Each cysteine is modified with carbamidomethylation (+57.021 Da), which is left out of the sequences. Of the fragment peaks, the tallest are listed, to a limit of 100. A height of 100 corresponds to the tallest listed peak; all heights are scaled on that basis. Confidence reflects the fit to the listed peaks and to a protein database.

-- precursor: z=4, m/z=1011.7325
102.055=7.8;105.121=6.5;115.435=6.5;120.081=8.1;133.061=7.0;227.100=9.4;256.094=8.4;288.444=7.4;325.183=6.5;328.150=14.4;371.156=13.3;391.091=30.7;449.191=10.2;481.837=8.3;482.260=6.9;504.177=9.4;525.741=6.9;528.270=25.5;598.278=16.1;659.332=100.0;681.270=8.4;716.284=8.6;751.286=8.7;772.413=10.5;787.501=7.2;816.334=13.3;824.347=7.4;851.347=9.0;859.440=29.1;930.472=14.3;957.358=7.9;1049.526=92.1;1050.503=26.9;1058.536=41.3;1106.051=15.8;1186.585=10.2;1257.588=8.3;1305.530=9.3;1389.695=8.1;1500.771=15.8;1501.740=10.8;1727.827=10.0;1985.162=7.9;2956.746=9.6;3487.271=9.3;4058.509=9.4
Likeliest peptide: VTPETPCEN[Deamidated]EFAEGSALLPGSEAGVSVQQGAASLPLGGCR [90%]
Modified residues: deamidation on N9
Formula: C170H271N47O63S2
Calculated monoisotopic mass: 4042.8888 Da
Intensity explained: 59%
Source protein: UPF0688 protein C1orf174 (C1orf174, Q8IYL3)
Residues: 86-125
Taxon: Homo sapiens
Ion assignments: 659.332 = y6+, 1049.526 = y22++, 1058.536 = y11+, 859.440 = y8+, 528.270 = b5+, 1106.051 = y23++, 1500.771 = y15+, 328.150 = int TPE, 930.472 = y9+, 371.156 = int PGSE, 772.413 = y7+, 1186.585 = y12+, 449.191 = y4+, 227.100 = int PE, 1305.530 = b11+, 120.081 = F immonium, 102.055 = E immonium

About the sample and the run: The sample derives from Homo sapiens. Sample details: fraction: 07. The proteins were cleaved with trypsin. Fragmented by HCD.